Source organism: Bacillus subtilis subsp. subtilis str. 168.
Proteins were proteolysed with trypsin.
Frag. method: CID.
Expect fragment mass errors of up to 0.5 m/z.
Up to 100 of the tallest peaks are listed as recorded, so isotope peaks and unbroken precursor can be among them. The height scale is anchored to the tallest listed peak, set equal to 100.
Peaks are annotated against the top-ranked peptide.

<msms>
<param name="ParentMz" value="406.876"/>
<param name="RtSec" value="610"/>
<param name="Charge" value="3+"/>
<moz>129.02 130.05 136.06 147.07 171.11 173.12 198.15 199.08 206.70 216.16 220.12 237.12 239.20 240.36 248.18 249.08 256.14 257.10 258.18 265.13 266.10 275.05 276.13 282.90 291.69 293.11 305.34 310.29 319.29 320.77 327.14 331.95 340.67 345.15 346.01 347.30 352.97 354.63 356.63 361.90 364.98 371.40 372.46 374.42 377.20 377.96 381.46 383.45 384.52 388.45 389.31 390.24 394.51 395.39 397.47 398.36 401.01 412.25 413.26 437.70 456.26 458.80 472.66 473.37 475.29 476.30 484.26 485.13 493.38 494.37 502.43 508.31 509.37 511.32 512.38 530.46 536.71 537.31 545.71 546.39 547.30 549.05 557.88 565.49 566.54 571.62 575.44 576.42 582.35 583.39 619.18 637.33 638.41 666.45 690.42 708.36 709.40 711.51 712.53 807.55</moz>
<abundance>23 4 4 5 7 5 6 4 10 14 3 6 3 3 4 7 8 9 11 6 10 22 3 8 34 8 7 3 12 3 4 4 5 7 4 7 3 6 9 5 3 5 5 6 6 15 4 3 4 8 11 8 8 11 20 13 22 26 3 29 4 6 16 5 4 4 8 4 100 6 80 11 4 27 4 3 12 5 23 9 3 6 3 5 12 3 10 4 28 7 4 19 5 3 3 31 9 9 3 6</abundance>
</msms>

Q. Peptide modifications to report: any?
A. None.

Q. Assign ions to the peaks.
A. 136.06 imm Y; 147.07 y_1; 198.15 b_2-H2O; 206.70 y_3 2+; 216.16 b_2; 256.14 y_4 2+; 258.18 y_2-NH3; 275.05 y_2; 291.69 y_5 2+; 319.29 b_5 2+; 327.14 b_3-H2O; 345.15 b_3; 395.39 b_7-H2O 2+; 401.01 p-H2O 3+; 412.25 y_3; 413.26 y_3 M+1; 437.70 y_7 2+; 472.66 b_8 2+; 493.38 y_4-H2O or y_8-H2O 2+; 502.43 y_8 2+; 508.31 b_4; 509.37 b_4 M+1; 511.32 y_4; 512.38 y_4 M+1; 536.71 b_9 2+; 566.54 y_9 2+; 582.35 y_5; 583.39 y_5 M+1; 637.33 b_5; 638.41 b_5 M+1; 708.36 b_6; 709.40 b_6 M+1; 711.51 y_6; 712.53 y_6 M+1

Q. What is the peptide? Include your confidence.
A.
1. SKEYEAVHQK, 0.99

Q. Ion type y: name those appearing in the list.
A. y1, y2, y3, y4, y5, y6, y7, y8 and y9.

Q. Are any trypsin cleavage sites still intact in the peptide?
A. Uncut after K2; total 1.